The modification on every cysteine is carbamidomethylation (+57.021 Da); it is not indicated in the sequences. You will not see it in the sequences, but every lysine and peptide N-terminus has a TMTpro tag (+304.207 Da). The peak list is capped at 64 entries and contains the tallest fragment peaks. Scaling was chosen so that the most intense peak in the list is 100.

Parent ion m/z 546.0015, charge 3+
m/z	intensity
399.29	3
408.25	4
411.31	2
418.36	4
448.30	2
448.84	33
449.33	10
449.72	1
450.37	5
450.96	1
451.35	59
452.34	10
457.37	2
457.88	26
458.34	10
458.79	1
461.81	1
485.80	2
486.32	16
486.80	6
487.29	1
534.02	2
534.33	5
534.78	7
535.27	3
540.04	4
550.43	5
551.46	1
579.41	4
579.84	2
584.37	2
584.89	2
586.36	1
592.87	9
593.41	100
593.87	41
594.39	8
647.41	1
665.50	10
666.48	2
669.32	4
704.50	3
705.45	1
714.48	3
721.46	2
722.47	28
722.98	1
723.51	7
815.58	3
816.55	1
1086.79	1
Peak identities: b9 2+ = 593.41; y1 = 451.35; b6-H2O 2+ = 448.84; y4 = 722.47; b6 2+ = 457.88; b7 2+ = 486.32; y1 M+1 = 452.34; y3 = 665.50; y2 = 550.43; b5 2+ = 408.25; precursor-H2O 3+ = 540.04; b1 = 418.36; b5-H2O 2+ = 399.29; b4 = 714.48; y4-H2O = 704.50; b5 = 815.58; y5 2+ = 411.31; y3 M+1 = 666.48; b9-H2O 2+ = 584.37; y2 M+1 = 551.46; b5 M+1 = 816.55; y4-H2O M+1 = 705.45
Possible identities:
  LPAQTVGDVK (99%)
Modifications: only the fixed ones | Molecular formula: C61[13C]14H128N14[15N]4O21 | Error: -1.6 ppm | Residues whose order the peaks leave open: P2-Q4

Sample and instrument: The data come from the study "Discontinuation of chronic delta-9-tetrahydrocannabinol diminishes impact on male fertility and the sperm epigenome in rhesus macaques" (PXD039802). The material is from Macaca mulatta. Proteolytic enzyme: trypsin. Source instrument: Orbitrap Fusion. Low-resolution MS/MS; allow 0.5 m/z on fragment masses.